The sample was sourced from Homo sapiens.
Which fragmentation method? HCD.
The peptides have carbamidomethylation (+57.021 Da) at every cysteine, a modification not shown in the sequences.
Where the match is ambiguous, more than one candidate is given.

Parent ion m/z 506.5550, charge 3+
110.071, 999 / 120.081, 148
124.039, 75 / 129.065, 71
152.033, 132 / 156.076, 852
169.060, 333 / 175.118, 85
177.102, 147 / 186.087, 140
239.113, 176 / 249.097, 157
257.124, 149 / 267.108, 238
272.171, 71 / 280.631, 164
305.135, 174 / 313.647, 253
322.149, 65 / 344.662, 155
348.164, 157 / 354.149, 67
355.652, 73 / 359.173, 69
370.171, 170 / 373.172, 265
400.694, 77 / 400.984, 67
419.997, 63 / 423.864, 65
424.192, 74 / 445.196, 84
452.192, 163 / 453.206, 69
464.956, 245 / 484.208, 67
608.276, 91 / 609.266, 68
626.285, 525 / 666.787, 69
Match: GQHEVHGM[Oxidation]PSANTH
Match confidence: near certain
Modifications: oxidation on M8
Protein's organism: Homo sapiens
Assigned peaks: 156.076: y1, 257.124: y2, 129.065: y2++, 626.285: y6, 313.647: y6++, 484.208: y9++, 666.787: y12++, 186.087: b2, 452.192: b4, 344.662: b6++, 373.172: b7++, 239.113: y2-H2O, 424.192: y4-H2O, 608.276: y6-H2O, 609.266: y6-NH3, 169.060: b2-NH3, 305.135: b3-H2O, 249.097: internal HE-H2O, 267.108: internal HE, 370.171: internal PSAN, 110.071: Imm-H